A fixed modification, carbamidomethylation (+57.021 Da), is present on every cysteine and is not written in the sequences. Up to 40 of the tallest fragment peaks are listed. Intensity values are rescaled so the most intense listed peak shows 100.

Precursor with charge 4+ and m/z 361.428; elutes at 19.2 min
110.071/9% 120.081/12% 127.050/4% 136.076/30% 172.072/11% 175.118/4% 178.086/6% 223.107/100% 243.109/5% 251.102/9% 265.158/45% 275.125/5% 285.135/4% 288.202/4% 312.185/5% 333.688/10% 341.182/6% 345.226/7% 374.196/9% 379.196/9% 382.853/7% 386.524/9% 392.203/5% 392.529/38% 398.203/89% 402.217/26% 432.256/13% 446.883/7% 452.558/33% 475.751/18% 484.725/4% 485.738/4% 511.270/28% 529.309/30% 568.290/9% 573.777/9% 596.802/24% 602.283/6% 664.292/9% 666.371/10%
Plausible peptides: {"SYGNAFHHPSAVR": "99%"}
Modified residues: none; Calculated mass: 1441.6851 Da; Share of listed intensity explained: 81%; Bond coverage: 11 of 12; Observed mass: 1441.683 Da
Peak assignments: 110.071 (H immonium), 120.081 (F immonium), 136.076 (Y immonium), 172.072 (int GN), 175.118 (y1), 223.107 (a2), 243.109 (int GNA), 251.102 (b2), 265.158 (y5^2), 275.125 (int HH), 285.135 (int FH), 333.688 (y6^2), 341.182 (y9^3), 345.226 (y3), 379.196 (y10^3), 398.203 (y11^3), 402.217 (y7^2), 432.256 (y4), 452.558 (y12^3), 475.751 (y8^2), 511.270 (y9^2), 529.309 (y5), 568.290 (y10^2), 596.802 (y11^2), 666.371 (y6)

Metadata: The peptide ions were fragmented by HCD. These are synthetic peptides, not a digest.